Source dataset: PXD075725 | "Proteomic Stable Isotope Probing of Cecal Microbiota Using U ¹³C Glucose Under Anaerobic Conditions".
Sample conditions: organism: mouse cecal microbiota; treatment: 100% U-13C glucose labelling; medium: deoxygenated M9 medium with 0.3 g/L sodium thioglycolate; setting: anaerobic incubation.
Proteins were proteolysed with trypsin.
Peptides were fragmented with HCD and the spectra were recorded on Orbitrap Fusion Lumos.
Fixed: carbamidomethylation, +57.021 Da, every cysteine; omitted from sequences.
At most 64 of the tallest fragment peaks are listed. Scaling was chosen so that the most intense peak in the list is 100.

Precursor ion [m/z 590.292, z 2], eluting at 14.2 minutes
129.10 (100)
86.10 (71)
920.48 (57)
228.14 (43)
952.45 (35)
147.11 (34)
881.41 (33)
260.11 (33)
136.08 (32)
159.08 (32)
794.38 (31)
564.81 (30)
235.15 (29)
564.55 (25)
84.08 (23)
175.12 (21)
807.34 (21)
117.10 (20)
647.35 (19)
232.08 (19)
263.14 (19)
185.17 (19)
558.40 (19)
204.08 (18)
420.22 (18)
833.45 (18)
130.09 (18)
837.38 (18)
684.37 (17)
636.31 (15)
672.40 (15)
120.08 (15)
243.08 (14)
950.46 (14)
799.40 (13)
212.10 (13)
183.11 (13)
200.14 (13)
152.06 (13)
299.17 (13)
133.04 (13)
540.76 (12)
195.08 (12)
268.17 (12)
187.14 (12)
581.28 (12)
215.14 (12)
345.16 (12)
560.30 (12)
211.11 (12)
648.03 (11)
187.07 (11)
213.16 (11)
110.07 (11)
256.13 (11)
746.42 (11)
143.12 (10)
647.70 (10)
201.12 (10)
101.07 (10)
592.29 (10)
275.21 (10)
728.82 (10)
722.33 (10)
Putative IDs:
1. INASGTGQFER (0.99)
Formula: C49H78N16O18
Bonds covered: 5 of 10
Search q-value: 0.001
Observed mass: 1178.569 Da
Fragment ions:
- 86.10: imm L/I
- 101.07: imm Q
- 120.08: imm F
- 175.12: y1
- 200.14: a2
- 211.11: b2-NH3
- 228.14: b2
- 299.17: b3
- 581.28: prec-H2O^2
- 636.31: y5
- 794.38: y7
- 881.41: y8
- 952.45: y9